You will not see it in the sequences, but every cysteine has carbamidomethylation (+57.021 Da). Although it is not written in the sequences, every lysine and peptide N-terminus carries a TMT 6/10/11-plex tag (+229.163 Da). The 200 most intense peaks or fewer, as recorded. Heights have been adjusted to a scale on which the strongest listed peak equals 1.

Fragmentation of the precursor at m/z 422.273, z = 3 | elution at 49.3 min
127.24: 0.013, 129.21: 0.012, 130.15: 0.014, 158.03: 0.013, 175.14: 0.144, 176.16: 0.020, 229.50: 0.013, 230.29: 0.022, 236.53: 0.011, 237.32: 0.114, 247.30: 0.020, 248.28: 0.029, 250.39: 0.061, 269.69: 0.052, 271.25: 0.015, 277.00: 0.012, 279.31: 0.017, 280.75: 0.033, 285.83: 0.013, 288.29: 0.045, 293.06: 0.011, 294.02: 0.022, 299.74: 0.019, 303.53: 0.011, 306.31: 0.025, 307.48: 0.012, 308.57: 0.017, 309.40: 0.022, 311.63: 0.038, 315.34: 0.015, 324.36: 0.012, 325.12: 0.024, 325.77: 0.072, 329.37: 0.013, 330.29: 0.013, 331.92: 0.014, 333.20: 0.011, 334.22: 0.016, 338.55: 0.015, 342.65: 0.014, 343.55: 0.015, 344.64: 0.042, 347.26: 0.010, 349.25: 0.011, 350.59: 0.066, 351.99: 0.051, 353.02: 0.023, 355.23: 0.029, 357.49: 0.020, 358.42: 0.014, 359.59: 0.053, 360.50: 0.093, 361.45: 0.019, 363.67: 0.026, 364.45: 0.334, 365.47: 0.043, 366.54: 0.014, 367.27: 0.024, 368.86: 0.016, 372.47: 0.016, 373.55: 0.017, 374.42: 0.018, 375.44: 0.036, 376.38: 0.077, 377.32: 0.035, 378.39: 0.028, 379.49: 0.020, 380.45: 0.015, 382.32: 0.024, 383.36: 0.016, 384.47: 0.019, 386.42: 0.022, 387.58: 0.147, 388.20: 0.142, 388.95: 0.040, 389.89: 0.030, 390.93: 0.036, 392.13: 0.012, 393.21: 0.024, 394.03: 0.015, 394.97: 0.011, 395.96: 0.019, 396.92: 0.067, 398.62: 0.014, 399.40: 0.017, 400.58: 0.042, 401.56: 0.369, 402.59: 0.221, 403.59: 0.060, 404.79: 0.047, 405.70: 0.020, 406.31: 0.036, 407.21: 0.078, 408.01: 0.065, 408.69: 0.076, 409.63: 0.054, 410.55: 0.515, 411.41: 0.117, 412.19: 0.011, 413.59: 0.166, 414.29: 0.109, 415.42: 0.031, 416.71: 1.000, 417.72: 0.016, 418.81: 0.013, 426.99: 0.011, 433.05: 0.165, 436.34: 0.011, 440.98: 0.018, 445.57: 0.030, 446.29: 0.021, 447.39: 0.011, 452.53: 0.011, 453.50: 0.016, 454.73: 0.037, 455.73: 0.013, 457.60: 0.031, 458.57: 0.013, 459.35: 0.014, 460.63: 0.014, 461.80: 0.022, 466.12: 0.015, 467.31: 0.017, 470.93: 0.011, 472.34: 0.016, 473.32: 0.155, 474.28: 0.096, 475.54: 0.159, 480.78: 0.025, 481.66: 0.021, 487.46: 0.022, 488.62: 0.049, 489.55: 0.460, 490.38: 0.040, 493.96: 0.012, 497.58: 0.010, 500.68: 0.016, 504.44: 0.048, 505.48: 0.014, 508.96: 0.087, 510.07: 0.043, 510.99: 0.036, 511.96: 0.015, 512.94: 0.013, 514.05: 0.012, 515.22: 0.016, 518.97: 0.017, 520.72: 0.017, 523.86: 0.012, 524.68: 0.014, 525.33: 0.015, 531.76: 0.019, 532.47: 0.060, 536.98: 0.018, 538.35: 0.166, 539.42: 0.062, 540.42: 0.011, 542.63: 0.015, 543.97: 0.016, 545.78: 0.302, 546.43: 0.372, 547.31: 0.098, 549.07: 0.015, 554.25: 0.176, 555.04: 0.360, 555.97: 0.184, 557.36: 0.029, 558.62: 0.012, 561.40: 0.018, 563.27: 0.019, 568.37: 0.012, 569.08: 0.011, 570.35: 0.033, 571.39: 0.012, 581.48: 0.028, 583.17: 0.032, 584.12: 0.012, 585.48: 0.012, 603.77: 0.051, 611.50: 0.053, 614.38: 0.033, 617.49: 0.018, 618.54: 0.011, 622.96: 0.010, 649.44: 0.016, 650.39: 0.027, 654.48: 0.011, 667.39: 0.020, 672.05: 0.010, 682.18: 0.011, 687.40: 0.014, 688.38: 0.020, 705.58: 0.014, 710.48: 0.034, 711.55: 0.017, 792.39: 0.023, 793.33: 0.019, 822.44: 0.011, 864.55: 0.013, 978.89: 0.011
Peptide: IRVEHIIR
P(correct): 99%
Alternative assignments: nothing close
Modified residues: only the fixed ones; Theoretical neutral mass: 1263.7978 Da; Explained intensity: 29%; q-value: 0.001; Species: Homo sapiens; Neutral mass: 1263.797 Da
Peak assignments: {"416.71": "precursor-H2O 3+", "489.55": "b6 2+", "401.56": "y3", "364.45": "b4 2+", "545.78": "b7 2+", "538.35": "y4", "433.05": "b5 2+", "175.14": "y1", "539.42": "y4 iso1", "288.29": "y2", "667.39": "y5"}

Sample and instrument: Sample organism: Homo sapiens. Cleaved with trypsin. Acquired on Orbitrap Fusion Lumos with CID. Fragments were measured at unit resolution, so match them within 0.5 m/z.